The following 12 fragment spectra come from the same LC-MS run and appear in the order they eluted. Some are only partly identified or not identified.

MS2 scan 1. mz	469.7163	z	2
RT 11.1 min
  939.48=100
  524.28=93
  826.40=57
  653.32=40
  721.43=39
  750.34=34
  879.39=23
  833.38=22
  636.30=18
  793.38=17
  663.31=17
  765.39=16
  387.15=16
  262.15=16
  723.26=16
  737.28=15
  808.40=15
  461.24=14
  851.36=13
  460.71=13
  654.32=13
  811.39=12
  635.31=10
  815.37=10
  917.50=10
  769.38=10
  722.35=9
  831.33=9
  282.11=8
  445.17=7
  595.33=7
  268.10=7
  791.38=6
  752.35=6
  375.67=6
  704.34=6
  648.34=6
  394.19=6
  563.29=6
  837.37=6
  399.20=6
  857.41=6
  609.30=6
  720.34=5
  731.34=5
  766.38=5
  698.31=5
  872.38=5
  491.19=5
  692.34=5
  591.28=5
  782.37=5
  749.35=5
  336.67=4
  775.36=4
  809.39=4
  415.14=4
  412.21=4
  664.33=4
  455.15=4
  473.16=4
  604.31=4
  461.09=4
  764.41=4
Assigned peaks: 262.15 -> y2 +SR, 524.28 -> y4 +YV, 653.32 -> y5 +E, 722.35 -> y6 +S(-h2o), 415.14 -> b4, 635.31 -> y5-18, 636.30 -> y5-17, 704.34 -> y6-18, 833.38 -> y7-18, 268.10 -> b3-18, 387.15 -> a4, 460.71 -> precursor-18^2+
Call: SES(-h2o)EYVSR - 75% / SE(-h2o)SEYVSR - 10% / S(-h2o)ESEYVSR - 5%
The site of the modification is ambiguous.
Protein: Iron complex outermembrane recepter protein (SAMN05444388_11291, A0A1M5TY00)

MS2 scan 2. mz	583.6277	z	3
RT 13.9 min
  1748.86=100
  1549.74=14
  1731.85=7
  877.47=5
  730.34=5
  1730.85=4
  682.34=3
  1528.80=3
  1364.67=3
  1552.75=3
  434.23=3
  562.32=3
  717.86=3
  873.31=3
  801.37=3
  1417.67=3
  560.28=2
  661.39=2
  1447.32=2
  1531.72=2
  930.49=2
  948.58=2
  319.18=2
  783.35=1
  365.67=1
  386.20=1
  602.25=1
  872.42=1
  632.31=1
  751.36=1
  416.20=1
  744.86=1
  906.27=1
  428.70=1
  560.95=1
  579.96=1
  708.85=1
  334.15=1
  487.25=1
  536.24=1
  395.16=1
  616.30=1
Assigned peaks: 434.23 -> y4, 562.32 -> y5 +K, 661.39 -> y6 +V, 877.47 -> y8 +TD, 682.34 -> y13^2+, 717.86 -> y14^2+ +A, 1549.74 -> y15 +D, 386.20 -> b4, 487.25 -> b5 +T, 616.30 -> b6 +Q(deam), 730.34 -> b7 +N, 365.67 -> b7^2+, 801.37 -> b8 +A, 872.42 -> b9 +A, 751.36 -> b15^2+, 930.49 -> y9-18, 1417.67 -> y14-17, 708.85 -> y14-18^2+, 1531.72 -> y15-18, 536.24 -> b11-17^2+, 1748.86 -> precursor
Call: AKDATQ(deam)NAATDVKDATK - 80% / AKDATQN(deam)AATDVKDATK - 20%
The site of the modification is ambiguous.
Protein: Late embryogenesis abundant protein (SAMN05444388_101126, A0A1M6RQP1)

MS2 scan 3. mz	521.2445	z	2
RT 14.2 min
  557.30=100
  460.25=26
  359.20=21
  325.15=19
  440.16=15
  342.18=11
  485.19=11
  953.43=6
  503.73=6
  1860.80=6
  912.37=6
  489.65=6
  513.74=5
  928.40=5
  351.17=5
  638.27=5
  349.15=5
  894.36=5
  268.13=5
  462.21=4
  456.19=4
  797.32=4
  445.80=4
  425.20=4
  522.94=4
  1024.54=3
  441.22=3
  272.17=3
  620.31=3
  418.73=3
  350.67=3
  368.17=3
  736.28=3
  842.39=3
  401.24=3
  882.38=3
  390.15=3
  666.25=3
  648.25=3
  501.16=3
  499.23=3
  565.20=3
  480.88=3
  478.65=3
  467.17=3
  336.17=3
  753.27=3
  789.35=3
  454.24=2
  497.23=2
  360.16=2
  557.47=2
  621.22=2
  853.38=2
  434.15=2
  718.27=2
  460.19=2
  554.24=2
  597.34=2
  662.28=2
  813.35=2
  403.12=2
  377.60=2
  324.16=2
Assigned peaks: 272.17 -> y2 +PR, 359.20 -> y3 +S, 460.25 -> y4 +T, 557.30 -> y5 +P, 928.40 -> y8 +NN(-nh3)C(cam), 325.15 -> b3 +LNN(-nh3), 485.19 -> b4 +C(cam), 342.18 -> y3-17, 797.32 -> y7-17, 456.19 -> y8-17^2+, 467.17 -> b4-18, 565.20 -> b5-17, 666.25 -> b6-17
Call: LNN(-nh3)C(cam)PTSPR - 70% / LN(-nh3)NC(cam)PTSPR - 5%
The site of the modification is ambiguous.

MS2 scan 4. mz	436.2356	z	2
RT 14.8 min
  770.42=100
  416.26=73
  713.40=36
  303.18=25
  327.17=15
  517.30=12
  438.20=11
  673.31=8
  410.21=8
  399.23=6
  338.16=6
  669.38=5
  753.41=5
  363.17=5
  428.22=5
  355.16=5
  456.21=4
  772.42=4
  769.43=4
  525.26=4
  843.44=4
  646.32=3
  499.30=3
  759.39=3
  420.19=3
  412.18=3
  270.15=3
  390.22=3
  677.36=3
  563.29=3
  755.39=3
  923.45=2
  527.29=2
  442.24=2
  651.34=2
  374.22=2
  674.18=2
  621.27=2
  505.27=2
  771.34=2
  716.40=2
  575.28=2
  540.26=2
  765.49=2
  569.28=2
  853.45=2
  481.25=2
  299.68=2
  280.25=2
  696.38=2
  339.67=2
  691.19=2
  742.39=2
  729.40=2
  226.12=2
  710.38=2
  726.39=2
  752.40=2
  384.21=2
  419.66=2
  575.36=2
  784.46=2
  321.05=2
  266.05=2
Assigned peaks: 303.18 -> y3 +GAR, 416.26 -> y4 +I, 517.30 -> y5 +T, 713.40 -> y7 +N(-nh3)V, 770.42 -> y8 +G, 355.16 -> b4, 456.21 -> b5 +T, 569.28 -> b6 +I, 399.23 -> y4-17, 499.30 -> y5-18, 299.68 -> y6-18^2+, 696.38 -> y7-17, 752.40 -> y8-18, 438.20 -> b5-18, 327.17 -> a4, 428.22 -> a5
Call: TGN(-nh3)VTIGAR - 75%

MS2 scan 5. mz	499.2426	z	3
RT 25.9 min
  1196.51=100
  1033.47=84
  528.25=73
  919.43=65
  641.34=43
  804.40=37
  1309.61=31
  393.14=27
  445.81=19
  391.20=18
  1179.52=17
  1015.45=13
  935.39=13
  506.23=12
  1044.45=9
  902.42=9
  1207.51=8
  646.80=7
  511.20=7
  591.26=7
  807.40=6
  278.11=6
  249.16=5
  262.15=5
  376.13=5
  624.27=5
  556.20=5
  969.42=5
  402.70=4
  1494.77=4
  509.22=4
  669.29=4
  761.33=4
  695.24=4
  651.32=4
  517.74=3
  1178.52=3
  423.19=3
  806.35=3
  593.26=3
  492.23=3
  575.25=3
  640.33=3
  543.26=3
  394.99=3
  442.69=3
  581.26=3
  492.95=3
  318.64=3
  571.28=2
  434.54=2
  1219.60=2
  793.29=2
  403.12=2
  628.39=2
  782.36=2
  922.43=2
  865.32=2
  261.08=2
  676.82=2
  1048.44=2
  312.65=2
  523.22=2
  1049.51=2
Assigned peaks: 262.15 -> y2 +SR, 391.20 -> y3 +E, 528.25 -> y4 +H, 641.34 -> y5 +I, 804.40 -> y6 +Y, 402.70 -> y6^2+, 919.43 -> y7 +D, 1033.47 -> y8 +N, 1196.51 -> y9 +Y, 1309.61 -> y10 +I, 1015.45 -> y8-18, 1178.52 -> y9-18, 1179.52 -> y9-17, 646.80 -> y10-17^2+, 278.11 -> internal-YN, 506.23 -> internal-IYND, 556.20 -> internal-YNDY
Call: SVIYNDYIHESR - 99%
Formula: C66H98N18O22
Explained intensity: 71%
Protein: TonB-dependent receptor, plug (Fjoh_0252, A5FND7)
Order taken from the database: S1-V2, S11-R12

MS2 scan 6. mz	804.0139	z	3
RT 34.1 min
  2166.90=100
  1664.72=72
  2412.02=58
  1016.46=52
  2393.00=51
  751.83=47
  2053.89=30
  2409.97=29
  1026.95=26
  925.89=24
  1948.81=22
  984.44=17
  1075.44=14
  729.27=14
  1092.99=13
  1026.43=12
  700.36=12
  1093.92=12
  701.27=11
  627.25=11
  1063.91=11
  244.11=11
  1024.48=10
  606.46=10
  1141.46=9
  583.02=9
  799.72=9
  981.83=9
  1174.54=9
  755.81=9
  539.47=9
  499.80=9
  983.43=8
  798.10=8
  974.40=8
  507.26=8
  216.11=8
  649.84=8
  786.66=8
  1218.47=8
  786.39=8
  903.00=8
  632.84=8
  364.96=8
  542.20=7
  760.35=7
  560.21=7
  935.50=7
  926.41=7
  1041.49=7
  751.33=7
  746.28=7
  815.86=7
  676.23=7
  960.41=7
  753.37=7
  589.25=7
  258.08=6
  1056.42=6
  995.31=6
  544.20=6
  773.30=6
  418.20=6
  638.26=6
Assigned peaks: 751.33 -> y14^2+, 1664.72 -> y15 +Y, 925.89 -> y16^2+ +W, 1026.43 -> y18^2+ +SN, 2166.90 -> y19 +D, 244.11 -> b2 +GW, 560.21 -> b5 +DSN, 746.28 -> b6 +W, 1063.91 -> b19^2+, 974.40 -> y17-17^2+, 1075.44 -> y19-17^2+, 542.20 -> b5-18, 729.27 -> b6-17, 216.11 -> a2
Call: GWDSNWYGGN(-nh3)DYGDKLAEDHK - 25%

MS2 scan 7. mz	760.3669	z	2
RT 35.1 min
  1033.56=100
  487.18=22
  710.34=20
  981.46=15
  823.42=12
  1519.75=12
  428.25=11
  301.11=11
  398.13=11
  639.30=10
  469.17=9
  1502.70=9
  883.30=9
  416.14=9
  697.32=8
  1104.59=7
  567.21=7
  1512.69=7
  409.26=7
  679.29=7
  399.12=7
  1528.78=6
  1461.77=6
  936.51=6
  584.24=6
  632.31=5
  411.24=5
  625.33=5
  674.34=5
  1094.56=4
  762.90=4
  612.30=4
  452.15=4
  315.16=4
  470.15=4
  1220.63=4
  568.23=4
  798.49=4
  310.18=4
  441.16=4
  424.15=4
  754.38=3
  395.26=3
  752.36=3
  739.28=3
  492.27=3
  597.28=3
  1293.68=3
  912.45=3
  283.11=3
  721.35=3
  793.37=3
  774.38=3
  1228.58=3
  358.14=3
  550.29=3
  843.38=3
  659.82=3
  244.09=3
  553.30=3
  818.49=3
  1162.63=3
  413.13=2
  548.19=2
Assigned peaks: 310.18 -> y2 +YK, 639.30 -> y5 +DDV, 710.34 -> y6 +A, 823.42 -> y7 +I, 936.51 -> y8 +L, 1033.56 -> y9 +P, 1104.59 -> y10 +A, 674.34 -> y12^2+ +QD, 301.11 -> b3 +N(deam)GQ, 416.14 -> b4 +D, 487.18 -> b5 +A, 584.24 -> b6 +P, 697.32 -> b7 +L, 398.13 -> b4-18, 399.12 -> b4-17, 469.17 -> b5-18, 470.15 -> b5-17, 567.21 -> b6-17, 793.37 -> b8-17, 244.09 -> internal-QD
Call: N(deam)GQDAPLIADDVYK - 80% / NGQ(deam)DAPLIADDVYK - 10%
The site of the modification is ambiguous.
Protein: Ribonucleoside-diphosphate reductase (SAMN05444388_11141, A0A1M5T9S9)

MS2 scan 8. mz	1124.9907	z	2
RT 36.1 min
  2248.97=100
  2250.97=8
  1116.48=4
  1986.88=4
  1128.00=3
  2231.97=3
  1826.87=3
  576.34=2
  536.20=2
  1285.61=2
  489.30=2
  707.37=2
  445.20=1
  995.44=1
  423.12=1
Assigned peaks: 489.30 -> y4, 576.34 -> y5 +S, 707.37 -> y6 +M, 1285.61 -> y11, 1826.87 -> y16, 1986.88 -> y17 +C(cam), 423.12 -> b3 +MMC(cam), 536.20 -> b4 +L, 1116.48 -> precursor-17^2+, 2248.97 -> precursor
Call: MMC(cam)LN(deam)GQQGEQTYMSTLQK - 75% / MMC(cam)LNGQ(deam)QGEQTYMSTLQK - 5% / MMC(cam)LNGQQ(deam)GEQTYMSTLQK - 5%
The site of the modification is ambiguous.
Protein: Heat shock protein HslJ (SAMN05444388_102316, A0A1M5IZ63)

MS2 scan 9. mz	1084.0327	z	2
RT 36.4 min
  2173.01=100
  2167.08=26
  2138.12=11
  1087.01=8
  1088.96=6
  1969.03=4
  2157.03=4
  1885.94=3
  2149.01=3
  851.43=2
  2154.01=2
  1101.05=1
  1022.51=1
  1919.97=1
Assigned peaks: 851.43 -> y7, 1919.97 -> y17-17
Call: TESITENQLQATSAYLQNR - 60%

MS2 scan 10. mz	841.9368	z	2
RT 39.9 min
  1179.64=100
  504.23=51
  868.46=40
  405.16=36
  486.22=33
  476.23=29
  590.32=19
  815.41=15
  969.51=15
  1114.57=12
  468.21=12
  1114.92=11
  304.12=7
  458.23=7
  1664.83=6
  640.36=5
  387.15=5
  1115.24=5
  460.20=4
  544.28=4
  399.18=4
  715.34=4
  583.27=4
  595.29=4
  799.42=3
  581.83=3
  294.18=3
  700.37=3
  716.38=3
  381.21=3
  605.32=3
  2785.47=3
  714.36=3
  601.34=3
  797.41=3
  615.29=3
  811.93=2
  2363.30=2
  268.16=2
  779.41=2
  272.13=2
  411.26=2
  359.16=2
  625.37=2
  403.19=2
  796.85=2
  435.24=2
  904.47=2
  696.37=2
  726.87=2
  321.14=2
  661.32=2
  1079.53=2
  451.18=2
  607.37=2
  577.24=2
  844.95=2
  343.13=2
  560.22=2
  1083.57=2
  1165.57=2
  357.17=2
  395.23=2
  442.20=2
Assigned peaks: 294.18 -> y2 +FK, 381.21 -> y3 +S, 544.28 -> y4 +Y, 700.37 -> y6 +GV, 868.46 -> y8 +PA, 969.51 -> y9 +T, 1179.64 -> y11 +PI, 590.32 -> y11^2+, 405.16 -> b4, 504.23 -> b5 +V, 714.36 -> b7 +PI, 815.41 -> b8 +T, 387.15 -> b4-18, 486.22 -> b5-18, 583.27 -> b6-18, 696.37 -> b7-18, 797.41 -> b8-18, 476.23 -> a5, 411.26 -> internal-VPIT
Call: TTSDVPITPAGVYSFK - 99%
Formula: C77H119N17O25
Explained intensity: 71%
Protein: Outer membrane protein beta-barrel domain-containing protein (Fjoh_1311, A5FKD0)
Order taken from the database: T1-D4, P6-I7, P9-A10, G11-V12, F15-K16

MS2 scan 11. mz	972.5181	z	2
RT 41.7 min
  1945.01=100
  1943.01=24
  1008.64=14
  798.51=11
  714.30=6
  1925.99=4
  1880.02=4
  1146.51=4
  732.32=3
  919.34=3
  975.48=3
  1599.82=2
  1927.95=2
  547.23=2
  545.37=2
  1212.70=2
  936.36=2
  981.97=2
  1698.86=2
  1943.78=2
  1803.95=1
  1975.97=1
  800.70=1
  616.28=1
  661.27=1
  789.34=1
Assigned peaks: 545.37 -> y5, 798.51 -> y8 +PGV, 1008.64 -> y10 +PL, 1212.70 -> y12 +GM(ox), 1599.82 -> y16, 547.23 -> b6, 661.27 -> b7 +N, 732.32 -> b8 +A, 789.34 -> b9 +G, 936.36 -> b10 +M(ox), 1146.51 -> b12 +PL, 1698.86 -> b18, 714.30 -> b8-18, 919.34 -> b10-17
Call: SGTVSDNAGM(ox)PLPGVSVLVK - 90%
Formula: C83H142N22O29S
Explained intensity: 27%
Order taken from the database: S1-V4, S5-D6, P11-L12, P13-V15, S16-L18, V19-K20

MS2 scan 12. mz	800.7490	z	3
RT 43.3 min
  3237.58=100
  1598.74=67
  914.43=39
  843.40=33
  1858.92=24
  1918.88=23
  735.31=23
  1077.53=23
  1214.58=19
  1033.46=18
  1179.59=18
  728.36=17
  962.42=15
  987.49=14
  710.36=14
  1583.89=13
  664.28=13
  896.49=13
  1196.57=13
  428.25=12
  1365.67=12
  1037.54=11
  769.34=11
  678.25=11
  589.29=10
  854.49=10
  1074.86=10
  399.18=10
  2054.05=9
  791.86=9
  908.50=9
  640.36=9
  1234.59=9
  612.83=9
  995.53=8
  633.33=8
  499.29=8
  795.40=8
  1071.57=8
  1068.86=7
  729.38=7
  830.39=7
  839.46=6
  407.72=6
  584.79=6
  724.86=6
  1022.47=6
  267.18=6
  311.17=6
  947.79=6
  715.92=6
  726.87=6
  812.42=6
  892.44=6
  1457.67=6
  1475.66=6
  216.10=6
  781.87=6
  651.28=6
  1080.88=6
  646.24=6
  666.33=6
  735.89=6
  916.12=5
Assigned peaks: 728.36 -> y7, 843.40 -> y8 +D, 914.43 -> y9 +A, 1858.92 -> y19, 216.10 -> b2 +NT, 428.25 -> b4 +LV, 812.42 -> b9, 710.36 -> y7-18, 892.44 -> y18-18^2+, 2054.05 -> y21-18, 311.17 -> b3-18, 795.40 -> b9-17, 908.50 -> b10-17
Call: NTLVNGGGVILEGVYADGT(-h2o)PNTTR - 10% / NTLVNGGGVILEGVYADGTPNT(-h2o)TR - 10% / NTLVNGGGVILEGVYADGTPNTT(-h2o)R - 10%
The site of the modification is ambiguous.

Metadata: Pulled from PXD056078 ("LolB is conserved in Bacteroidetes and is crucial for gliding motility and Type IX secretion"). The sample was sourced from Flavobacterium johnsoniae. Proteins were cut into peptides with trypsin. Data were collected on timsTOF Pro.